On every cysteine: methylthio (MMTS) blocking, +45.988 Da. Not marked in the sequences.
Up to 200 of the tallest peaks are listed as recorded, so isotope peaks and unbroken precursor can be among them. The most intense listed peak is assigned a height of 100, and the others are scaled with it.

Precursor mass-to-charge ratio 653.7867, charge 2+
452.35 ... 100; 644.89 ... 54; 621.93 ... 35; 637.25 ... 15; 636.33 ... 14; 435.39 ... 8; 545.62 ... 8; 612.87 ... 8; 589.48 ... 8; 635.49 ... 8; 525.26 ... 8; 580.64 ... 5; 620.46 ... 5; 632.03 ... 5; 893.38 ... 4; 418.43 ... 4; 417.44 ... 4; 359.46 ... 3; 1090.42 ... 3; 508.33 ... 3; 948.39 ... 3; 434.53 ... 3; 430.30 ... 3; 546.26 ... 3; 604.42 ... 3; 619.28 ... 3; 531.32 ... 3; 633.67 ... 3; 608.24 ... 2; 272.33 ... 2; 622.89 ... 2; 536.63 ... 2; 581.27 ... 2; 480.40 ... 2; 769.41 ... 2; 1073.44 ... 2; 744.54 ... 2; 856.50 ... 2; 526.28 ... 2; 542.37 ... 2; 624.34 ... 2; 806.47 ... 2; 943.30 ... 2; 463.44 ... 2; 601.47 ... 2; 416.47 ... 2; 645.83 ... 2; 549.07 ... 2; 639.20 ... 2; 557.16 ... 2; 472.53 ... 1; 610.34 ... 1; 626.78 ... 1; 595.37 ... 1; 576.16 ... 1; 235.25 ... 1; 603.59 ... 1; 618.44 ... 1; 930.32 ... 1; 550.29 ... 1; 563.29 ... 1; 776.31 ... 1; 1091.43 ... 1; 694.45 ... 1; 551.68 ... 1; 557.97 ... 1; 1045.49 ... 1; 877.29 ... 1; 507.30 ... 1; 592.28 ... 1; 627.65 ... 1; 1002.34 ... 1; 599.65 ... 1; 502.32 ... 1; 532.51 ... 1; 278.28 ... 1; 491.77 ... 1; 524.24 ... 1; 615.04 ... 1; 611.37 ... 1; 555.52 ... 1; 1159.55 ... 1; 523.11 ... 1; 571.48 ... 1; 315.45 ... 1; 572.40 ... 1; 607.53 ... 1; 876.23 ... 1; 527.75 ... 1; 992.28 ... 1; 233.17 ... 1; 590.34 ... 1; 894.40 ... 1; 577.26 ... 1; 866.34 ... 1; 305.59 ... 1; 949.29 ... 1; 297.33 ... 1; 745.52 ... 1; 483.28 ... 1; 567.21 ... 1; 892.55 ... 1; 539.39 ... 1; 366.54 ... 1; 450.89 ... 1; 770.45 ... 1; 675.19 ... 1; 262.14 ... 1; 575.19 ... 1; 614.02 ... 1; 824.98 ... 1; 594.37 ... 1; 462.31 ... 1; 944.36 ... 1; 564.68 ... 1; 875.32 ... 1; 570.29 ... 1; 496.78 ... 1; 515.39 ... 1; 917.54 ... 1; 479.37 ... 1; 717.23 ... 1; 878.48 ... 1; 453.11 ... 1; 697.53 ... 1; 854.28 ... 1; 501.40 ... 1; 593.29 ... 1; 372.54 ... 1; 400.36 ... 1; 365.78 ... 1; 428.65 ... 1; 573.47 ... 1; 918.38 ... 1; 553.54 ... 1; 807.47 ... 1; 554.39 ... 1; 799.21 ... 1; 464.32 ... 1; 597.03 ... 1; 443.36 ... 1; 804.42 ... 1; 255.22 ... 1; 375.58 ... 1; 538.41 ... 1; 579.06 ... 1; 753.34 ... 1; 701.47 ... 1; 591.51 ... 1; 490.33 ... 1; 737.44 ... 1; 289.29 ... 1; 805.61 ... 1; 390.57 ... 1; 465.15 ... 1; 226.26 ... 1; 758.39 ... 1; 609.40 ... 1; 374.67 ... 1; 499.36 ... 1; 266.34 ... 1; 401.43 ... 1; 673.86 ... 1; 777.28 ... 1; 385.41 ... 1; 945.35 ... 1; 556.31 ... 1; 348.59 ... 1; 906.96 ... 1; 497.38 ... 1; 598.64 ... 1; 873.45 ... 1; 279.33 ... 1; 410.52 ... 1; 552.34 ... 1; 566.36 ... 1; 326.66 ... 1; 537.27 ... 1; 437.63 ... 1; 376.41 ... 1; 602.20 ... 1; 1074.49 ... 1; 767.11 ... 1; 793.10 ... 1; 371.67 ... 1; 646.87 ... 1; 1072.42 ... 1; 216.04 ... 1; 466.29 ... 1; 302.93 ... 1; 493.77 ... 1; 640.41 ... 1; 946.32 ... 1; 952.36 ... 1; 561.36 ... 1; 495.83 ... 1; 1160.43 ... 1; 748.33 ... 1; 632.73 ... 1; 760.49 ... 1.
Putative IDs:
1. M[+15.9949]SESSHTTAPSR | 99%
Error: -2.4 ppm
Bond coverage: 3 of 11
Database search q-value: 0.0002
Protein's organism: Bemisia tabaci
Measured neutral mass: 1305.559 Da
Assigned peaks:
y3 359.46
y4 430.30
y5 531.32
y5 iso1 532.51
p-18^2 644.89
b9 948.39
b9 iso1 949.29

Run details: Origin (species): Bemisia tabaci. Conditions of this sample: material: whole adult insects; medium: cotton seedlings. The sample was digested using trypsin. Instrument for these spectra: LTQ Orbitrap Velos. Fragment tolerance: 0.5 m/z.